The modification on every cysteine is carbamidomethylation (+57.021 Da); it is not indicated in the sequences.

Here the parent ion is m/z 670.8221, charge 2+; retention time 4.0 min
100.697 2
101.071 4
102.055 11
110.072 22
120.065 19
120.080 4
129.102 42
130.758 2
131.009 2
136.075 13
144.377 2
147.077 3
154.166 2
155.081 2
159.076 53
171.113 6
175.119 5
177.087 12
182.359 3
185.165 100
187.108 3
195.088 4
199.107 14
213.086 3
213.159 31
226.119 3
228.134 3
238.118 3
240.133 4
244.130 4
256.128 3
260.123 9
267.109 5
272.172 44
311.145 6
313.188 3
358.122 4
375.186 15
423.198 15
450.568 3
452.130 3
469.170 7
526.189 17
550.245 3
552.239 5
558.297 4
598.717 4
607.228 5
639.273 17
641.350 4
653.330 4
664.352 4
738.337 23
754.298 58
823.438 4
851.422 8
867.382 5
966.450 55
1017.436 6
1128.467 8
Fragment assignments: y1-H2O at 102.055 | imm. H at 110.072 | y1 at 120.065 | y2-H2O at 159.076 | int GI at 171.113 | y2 at 177.087 | a2 at 185.165 | int HG at 195.088 | int PT at 199.107 | int DP at 213.086 | b2 at 213.159 | int PTG-H2O at 238.118 | int PTG at 256.128 | y3-H2O at 260.123 | int EH at 267.109 | y4 at 375.186 | int HGID at 423.198 | int SDEH at 469.170 | b7 at 738.337 | b8 at 851.422 | b9 at 966.450 | y11 at 1128.467
Putative peptide: VISDEHGIDPTGT
Confidence: 99%
Modified residues: none
Molecular formula: C56H89N15O23
Theoretical neutral mass: 1339.6256 Da
Error: +3.0 ppm
Explained intensity: 58%
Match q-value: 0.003
Stretches of unproven order: V1-I2, S3-G7, P10-T11

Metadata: Biological source: Mus musculus. The sample: extract: 80% acetonitrile supernatant, HLB solid phase extraction, reduced and alkylated peptides. The peptides were measured without protease digestion. Source instrument: Q Exactive.